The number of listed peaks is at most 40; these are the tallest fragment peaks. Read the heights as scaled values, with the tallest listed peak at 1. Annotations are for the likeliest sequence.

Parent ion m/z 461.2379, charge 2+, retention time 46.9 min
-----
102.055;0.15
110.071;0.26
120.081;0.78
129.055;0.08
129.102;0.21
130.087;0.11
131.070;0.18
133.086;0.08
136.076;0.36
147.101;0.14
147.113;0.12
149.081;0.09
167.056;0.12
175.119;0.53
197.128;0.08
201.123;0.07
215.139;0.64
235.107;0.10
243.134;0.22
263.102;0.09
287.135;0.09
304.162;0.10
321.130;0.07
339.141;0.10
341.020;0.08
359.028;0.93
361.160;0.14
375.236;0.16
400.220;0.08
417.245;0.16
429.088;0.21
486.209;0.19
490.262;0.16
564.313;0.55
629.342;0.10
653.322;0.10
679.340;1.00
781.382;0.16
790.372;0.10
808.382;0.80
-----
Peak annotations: y1 at 175.119; y2 at 304.162; y3 at 417.245; y4 at 564.313; y5 at 679.340; y6 at 808.382; b2 at 243.134; y2-NH3 at 287.135; y3-NH3 at 400.220; y6-H2O at 790.372; a2 at 215.139; internal-DF-CO at 235.107; internal-DF at 263.102; immonium E at 102.055; immonium F at 120.081
Match: IEDFLER [very high, 99%]
Modifications: none
Elemental formula: C41H64N10O14
Calculated mass: 920.4603 Da
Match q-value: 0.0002
Protein match: Small ribosomal subunit protein uS4 (RPS9, P46781)
Protein's organism: Homo sapiens
Observed mass: 920.461 Da
Stretches of unproven order: none

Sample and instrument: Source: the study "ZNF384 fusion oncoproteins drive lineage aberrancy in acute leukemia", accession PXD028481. The sample under study is from Homo sapiens. The sample: extract: RIME chromatin immunoprecipitation. The digestion used trypsin. Run on Q Exactive, fragmented with HCD.